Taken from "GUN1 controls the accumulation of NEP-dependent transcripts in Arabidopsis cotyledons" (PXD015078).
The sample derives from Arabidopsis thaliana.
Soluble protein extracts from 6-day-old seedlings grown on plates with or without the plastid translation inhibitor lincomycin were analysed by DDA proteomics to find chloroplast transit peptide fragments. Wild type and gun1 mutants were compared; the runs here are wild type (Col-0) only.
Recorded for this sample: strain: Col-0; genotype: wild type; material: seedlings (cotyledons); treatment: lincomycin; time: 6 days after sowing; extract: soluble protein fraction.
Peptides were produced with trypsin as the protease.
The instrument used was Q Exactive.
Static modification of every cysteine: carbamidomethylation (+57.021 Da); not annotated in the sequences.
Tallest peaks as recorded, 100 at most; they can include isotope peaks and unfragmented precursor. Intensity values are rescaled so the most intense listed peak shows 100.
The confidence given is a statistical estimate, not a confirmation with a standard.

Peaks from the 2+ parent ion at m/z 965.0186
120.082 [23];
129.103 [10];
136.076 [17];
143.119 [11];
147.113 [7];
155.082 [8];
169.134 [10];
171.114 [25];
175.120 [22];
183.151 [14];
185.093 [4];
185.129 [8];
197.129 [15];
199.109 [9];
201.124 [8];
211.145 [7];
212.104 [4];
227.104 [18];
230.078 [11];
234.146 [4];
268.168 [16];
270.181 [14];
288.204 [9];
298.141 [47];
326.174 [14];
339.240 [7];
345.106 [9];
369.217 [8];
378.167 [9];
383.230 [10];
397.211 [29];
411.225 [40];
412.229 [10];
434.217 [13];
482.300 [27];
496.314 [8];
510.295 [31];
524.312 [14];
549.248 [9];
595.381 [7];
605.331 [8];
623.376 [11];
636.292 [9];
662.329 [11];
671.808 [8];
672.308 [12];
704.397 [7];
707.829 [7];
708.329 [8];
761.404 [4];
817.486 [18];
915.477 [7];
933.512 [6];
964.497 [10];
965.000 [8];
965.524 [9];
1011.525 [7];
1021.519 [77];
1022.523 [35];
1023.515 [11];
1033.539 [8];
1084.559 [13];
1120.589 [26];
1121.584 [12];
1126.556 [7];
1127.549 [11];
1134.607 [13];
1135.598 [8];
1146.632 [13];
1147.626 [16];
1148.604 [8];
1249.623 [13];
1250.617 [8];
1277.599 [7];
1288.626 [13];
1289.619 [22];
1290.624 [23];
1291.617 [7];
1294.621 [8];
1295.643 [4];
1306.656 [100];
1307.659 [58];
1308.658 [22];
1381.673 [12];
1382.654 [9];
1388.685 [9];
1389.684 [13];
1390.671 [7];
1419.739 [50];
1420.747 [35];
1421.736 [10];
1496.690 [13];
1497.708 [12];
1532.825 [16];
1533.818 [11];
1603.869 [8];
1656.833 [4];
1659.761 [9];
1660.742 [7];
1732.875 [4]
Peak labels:
175.120,y1
288.204,y2
605.331,y5
704.397,y6
817.486,y7
1120.589,y10
1249.623,y11
1306.656,y12
1419.739,y13
1532.825,y14
1603.869,y15
915.477,y17^2+
197.129,b2
326.174,b3
397.211,b4
510.295,b5
623.376,b6
1288.626,y12-H2O
1289.619,y12-NH3
169.134,a2
369.217,a4
482.300,a5
595.381,a6
298.141,int(PEA)
411.225,int(PEAL)
524.312,int(PEALI)
412.229,int(PEAL) M+1
1121.584,y10 M+1
1250.617,y11 M+1
1290.624,y12-NH3 M+1
1291.617,y12-NH3 M+2
1307.659,y12 M+1
1308.658,y12 M+2
1420.747,y13 M+1
1533.818,y14 M+1
Proposed peptides:
* VPEALIGESTDIVTSELR [99%]
Calculated monoisotopic mass: 1928.0102 Da | Precursor neutral mass: 1928.023 Da | Order not shown by the fragments: S9-D11, T14-E16